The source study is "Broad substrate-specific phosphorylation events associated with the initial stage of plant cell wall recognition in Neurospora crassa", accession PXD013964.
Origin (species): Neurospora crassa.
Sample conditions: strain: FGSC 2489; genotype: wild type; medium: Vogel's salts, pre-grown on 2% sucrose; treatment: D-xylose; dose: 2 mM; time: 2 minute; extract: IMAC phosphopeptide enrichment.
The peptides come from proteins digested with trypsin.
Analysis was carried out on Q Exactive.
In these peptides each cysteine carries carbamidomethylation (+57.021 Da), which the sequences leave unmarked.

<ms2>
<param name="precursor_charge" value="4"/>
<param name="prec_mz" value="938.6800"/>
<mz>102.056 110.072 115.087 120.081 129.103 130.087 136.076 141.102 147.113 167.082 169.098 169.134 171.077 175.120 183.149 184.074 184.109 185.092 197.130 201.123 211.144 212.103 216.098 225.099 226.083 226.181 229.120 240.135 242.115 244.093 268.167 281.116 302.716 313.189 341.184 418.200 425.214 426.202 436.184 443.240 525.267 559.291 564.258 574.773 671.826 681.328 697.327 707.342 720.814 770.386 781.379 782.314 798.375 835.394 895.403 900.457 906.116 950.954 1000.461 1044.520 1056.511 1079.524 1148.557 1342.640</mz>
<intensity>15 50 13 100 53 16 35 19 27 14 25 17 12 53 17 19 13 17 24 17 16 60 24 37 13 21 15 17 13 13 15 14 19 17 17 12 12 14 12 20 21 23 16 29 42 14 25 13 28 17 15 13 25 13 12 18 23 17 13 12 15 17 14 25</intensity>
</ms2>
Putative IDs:
1. HSLSSGGATSNQNTSLPNPSGVFAPPS[+79.9663]PFHNGTNHR (probable)
Mods: phosphorylation on S27 | Elemental formula: C156H236N51O56P | Theoretical neutral mass: 3750.6925 Da | Precursor mass error: -0.4 ppm | Matched intensity: 42% | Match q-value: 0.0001 | Order not shown by the fragments: H1-S2, L3-S4, S5-A8, S10-Q12, N13-A24, P25-S27, P28-F29, H30-H35
Ion assignments: 110.072 immonium H; 120.081 immonium F; 175.120 y1; 225.099 b2; 242.115 PSG internal; 341.184 PSGV internal; 418.200 y7 2+; 425.214 b4; 559.291 PSGVFA internal; 564.258 b12 2+; 574.773 y10-H3PO4 2+; 671.826 y12-H3PO4 2+; 697.327 b8; 707.342 y13-H3PO4 2+; 720.814 y12 2+; 770.386 a9; 798.375 b9; 835.394 y7; 1056.511 y20-H3PO4 2+; 1079.524 y9; 1342.640 y12-H3PO4